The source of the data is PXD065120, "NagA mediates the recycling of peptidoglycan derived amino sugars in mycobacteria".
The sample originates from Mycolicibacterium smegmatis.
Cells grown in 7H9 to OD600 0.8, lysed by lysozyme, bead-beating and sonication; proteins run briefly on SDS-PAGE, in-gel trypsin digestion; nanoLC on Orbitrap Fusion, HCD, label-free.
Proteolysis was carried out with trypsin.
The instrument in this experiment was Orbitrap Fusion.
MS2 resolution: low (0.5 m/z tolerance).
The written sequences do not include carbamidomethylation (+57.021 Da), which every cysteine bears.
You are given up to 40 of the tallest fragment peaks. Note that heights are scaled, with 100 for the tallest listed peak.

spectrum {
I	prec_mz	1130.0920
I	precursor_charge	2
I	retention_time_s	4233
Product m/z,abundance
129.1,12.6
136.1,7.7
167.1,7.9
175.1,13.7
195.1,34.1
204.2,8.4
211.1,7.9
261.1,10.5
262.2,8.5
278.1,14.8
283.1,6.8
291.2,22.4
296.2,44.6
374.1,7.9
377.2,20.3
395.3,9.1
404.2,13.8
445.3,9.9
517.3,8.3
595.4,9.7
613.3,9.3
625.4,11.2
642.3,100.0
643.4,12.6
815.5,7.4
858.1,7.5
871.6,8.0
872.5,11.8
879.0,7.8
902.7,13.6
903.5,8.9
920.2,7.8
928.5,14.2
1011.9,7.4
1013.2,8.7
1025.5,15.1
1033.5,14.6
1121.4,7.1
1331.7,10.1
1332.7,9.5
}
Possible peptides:
1. GHTVFAEGEPGDRLYIIISGK	confident, 99%
Precursor mass error: -0.0 ppm
Matched intensity: 48%
Bonds covered: 10 of 20
Protein's organism: Mycolicibacterium smegmatis
Neutral mass: 2258.169 Da
Stretches of unproven order: G1-H2, F5-A6, E7-E9, G11-I16, G20-K21
Peaks accounted for: 296.2: b3, 195.1: b2, 291.2: y3, 377.2: b4-H2O, 1025.5: b10, 278.1: b3-H2O, 928.5: b9, 404.2: y4, 129.1: y1-H2O, 1331.7: y12, 595.4: b6-H2O, 1332.7: y12 M+1, 613.3: b6, 395.3: b4, 204.2: y2, 517.3: y5, 167.1: a2, 136.1: immonium Y